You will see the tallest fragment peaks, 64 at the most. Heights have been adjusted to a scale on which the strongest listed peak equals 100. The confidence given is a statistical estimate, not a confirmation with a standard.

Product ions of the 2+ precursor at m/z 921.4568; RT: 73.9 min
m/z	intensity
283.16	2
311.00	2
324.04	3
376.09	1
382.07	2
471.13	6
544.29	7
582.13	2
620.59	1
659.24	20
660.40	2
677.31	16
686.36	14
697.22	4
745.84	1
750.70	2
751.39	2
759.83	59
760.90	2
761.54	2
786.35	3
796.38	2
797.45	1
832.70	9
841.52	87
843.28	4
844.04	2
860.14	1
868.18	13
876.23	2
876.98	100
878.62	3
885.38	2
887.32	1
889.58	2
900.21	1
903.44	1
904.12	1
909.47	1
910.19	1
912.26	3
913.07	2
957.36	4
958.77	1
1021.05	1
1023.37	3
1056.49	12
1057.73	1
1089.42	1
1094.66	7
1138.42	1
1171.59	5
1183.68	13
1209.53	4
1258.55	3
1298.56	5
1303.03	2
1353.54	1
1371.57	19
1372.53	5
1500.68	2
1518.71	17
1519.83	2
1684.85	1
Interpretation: [+229.1629]-SNLDPSNVDSLFYAA
Assignment confidence: 99%
Could also be: none close
Theoretical neutral mass: 1840.9046 Da
Precursor mass error: -3.0 ppm
Explained intensity: 27%
Backbone bonds with an ion: 9 of 14
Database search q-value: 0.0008
Protein: Dolichyl-diphosphooligosaccharide--protein glycosyltransferase subunit 2 (RPN2, P04844)
Protein's organism: Homo sapiens
Neutral mass: 1840.899 Da
Order not fixed by the main ion series: S1-L3, P5-S6, Y13-A15
What each peak is:
mz,ion
324.04,y(3)
471.13,y(4)
544.29,b(3)
659.24,b(4)
660.40,b(4) isotope
786.35,y(7)
843.28,b(6)
885.38,y(8)
912.26,precursor-H2O++
957.36,b(7)
1056.49,b(8)
1171.59,b(9)
1183.68,y(11)
1258.55,b(10)
1298.56,y(12)
1371.57,b(11)
1372.53,b(11) isotope
1518.71,b(12)
1519.83,b(12) isotope

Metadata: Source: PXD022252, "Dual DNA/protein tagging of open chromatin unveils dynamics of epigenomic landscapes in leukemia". The sample analysed here came from Homo sapiens. Biotin-labelled nuclear lysates enriched on streptavidin beads, on-bead LysC/trypsin digestion, TMT labelling, pooling, basic reversed-phase fractionation into 24 fractions; nanoLC on Accucore C18, Orbitrap Fusion with SPS-MS3 TMT quantification. Experimental condition: material: nuclear lysate; extract: streptavidin enrichment of biotin-tagged chromatin proteins. enzyme=trypsin. Measured on LTQ Orbitrap (CID). Low-resolution MS/MS; allow 0.5 m/z on fragment masses.